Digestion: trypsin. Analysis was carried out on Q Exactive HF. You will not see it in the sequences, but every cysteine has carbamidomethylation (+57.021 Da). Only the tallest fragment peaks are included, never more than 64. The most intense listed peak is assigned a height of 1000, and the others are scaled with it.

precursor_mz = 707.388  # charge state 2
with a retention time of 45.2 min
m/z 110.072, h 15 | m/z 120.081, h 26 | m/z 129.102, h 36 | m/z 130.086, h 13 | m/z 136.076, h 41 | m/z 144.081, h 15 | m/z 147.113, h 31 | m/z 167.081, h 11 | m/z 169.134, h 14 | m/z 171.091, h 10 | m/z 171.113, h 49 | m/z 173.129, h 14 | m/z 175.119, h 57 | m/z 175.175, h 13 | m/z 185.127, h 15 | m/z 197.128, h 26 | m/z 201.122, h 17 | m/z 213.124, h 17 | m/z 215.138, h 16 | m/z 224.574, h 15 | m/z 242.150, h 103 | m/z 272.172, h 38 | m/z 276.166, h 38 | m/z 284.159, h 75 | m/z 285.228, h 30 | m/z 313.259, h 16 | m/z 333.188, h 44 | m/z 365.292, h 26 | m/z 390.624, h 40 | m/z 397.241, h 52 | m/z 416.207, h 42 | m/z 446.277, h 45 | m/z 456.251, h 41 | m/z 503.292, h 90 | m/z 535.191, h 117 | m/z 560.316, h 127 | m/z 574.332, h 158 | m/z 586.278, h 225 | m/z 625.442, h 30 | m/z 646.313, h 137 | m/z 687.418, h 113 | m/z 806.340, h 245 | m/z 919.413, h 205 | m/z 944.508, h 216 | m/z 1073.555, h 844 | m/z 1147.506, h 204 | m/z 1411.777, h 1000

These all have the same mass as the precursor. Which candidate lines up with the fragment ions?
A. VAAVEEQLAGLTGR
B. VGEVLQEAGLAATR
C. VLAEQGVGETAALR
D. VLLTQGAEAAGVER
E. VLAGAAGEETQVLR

Answer: A (VAAVEEQLAGLTGR). Matched fragment ions of the b and y series: 10 for A, 2 for B, 1 for C, 1 for D and 2 for E.

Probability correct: 0.99
Fragment ions: 171.113 is b2; 175.119 is y1; 242.150 is b3; 333.188 is y3; 446.277 is y4; 503.292 is y5; 574.332 is y6; 687.418 is y7; 944.508 is y9; 1073.555 is y10